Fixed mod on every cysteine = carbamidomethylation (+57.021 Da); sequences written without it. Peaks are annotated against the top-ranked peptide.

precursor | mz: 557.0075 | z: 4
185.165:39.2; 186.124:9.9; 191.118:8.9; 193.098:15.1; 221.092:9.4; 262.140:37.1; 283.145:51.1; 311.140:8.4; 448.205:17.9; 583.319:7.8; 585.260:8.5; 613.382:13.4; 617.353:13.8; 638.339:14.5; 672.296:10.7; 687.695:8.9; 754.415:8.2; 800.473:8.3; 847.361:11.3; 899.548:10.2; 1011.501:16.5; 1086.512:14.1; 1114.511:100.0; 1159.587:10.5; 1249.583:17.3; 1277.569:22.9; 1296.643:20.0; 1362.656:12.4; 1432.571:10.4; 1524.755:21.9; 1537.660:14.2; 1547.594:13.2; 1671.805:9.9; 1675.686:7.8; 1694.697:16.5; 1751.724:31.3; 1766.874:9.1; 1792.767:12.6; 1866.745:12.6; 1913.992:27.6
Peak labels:
1114.511: b11
185.165: a2
262.140: y2
1277.569: b12
448.205: y4
1249.583: a12
1086.512: a11
1792.767: y16
847.361: y15++
672.296: y6
585.260: y5
1675.686: y15-H2O
What it could be:
#1 LVGYVSAGTVEYLYSHADDK with a calcium ion in place of two protons (+37.947 Da); the site is not settled - 40%
Neutral mass: 2224.001 Da

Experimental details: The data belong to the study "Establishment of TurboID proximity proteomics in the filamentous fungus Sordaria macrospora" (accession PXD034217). The sample derives from Sordaria macrospora. Sample details: material: mycelium; medium: Sordaria Westergaard's medium with 50 nM biotin and 40 mg/L arginine; time: 4 days growth; treatment: biotin boost 10 µM, 30 min; extract: biotin affinity purification (Strep-Tactin). The proteins were cleaved with trypsin. Mass spectrometer: Q Exactive HF. Peaks come from MaxQuant's processed lists, in which most multiply charged fragments are given as 1+.